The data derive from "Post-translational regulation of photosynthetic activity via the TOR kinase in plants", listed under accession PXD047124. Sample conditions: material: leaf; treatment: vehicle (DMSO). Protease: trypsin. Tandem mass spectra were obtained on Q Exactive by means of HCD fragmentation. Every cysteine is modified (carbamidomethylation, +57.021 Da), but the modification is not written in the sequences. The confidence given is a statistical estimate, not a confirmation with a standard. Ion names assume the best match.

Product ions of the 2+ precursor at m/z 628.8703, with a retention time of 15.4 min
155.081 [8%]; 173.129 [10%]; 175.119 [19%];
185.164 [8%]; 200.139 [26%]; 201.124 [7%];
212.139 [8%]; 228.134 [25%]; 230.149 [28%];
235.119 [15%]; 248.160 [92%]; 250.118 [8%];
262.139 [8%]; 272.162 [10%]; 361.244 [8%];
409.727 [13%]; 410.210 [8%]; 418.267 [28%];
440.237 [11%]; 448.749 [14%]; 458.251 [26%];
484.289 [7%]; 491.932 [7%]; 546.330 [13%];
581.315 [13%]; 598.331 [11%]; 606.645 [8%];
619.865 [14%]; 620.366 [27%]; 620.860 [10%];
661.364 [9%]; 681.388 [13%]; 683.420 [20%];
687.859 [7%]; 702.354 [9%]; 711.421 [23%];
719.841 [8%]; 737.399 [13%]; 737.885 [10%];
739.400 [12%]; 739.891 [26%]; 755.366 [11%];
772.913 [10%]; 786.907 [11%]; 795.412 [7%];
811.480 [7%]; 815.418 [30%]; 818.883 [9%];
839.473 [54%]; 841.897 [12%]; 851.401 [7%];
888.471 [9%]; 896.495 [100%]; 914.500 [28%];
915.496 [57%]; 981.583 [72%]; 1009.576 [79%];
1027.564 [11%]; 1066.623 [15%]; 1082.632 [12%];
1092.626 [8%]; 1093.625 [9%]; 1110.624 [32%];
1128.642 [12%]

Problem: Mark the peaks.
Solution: 896.50 b8 | 248.16 y2 | 1009.58 b9 | 981.58 a9 | 839.47 b7 | 1110.62 b10 | 230.15 y2-H2O | 418.27 y4 | 620.37 parent-NH3^2 | 200.14 int(NI-CO) | 228.13 int(NI) | 711.42 b6 | 683.42 a6 | 448.75 b8^2 | 619.87 parent-H2O^2 | 546.33 y5 | 1082.63 a10 | 1027.56 y9-NH3 | 440.24 b8-NH3^2 | 598.33 b5 | 272.16 int(GIT) | 888.47 y8 | 1093.63 b10-H2O isotope | 185.16 a2 | 361.24 y3 | 1092.63 b10-H2O | 811.48 a7 | 484.29 b4

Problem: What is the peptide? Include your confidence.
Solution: VLRDNIQGITK [99%]

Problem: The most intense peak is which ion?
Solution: The peak at m/z 896.495 is the ion b8, which here means the first 8 residues (VLRDNIQG), charge 1+.